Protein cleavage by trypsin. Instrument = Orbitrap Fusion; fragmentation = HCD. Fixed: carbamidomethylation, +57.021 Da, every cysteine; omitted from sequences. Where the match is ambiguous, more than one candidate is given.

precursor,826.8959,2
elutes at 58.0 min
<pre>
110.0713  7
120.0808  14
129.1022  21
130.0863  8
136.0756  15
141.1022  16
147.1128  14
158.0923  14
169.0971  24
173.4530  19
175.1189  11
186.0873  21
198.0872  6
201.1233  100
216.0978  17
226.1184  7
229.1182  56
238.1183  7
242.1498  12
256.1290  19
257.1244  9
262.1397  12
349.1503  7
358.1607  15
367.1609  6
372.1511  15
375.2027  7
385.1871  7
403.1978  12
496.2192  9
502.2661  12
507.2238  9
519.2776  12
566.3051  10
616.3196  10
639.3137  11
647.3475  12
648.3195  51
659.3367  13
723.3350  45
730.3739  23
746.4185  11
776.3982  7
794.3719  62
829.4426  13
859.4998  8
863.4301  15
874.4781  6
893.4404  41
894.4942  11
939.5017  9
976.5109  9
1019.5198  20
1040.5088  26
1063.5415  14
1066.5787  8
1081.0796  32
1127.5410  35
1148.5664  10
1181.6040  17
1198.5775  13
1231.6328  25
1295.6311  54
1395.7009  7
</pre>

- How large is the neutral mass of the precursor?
  1651.777 Da, found by subtracting 1.00728 from the m/z and multiplying the difference by 2.

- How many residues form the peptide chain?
  The peptide is 16 residues long.

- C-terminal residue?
  K, lysine.

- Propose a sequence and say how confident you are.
  DIEPASFVAGM(+15.99)GSLDK
Estimated probability: 99%

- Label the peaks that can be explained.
  imm. F at 120.0808, y1-18 at 129.1022, y1-17 at 130.0863, internal PA-28 at 141.1022, y1 at 147.1128, internal PA at 169.0971, a2 at 201.1233, b2 at 229.1182, internal PAS-18 at 238.1183, internal PAS at 256.1290, y2 at 262.1397, b3 at 358.1607, internal FVAG at 375.2027, internal PASF at 403.1978, internal PASFV at 502.2661, y5 at 519.2776, y13-64^2 at 616.3196, y13-18^2 at 639.3137, y13^2 at 648.3195, y7-64 at 659.3367, y7 at 723.3350, y8-64 at 730.3739, y8 at 794.3719, y9-64 at 829.4426, y9 at 893.4404, y10-64 at 976.5109, y10 at 1040.5088, y11-64 at 1063.5415, y11 at 1127.5410, y12 at 1198.5775, y13-64 at 1231.6328, y13 at 1295.6311

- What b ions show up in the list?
  b2 and b3.

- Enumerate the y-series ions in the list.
  y1, y2, y5, y7, y8, y9, y10, y11, y12 and y13.

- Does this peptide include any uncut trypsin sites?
  None present.

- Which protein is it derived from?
  Chemotaxis protein CheV (cheV, A0AA86E1B3, Sulfurospirillum multivorans), residues 121 to 136.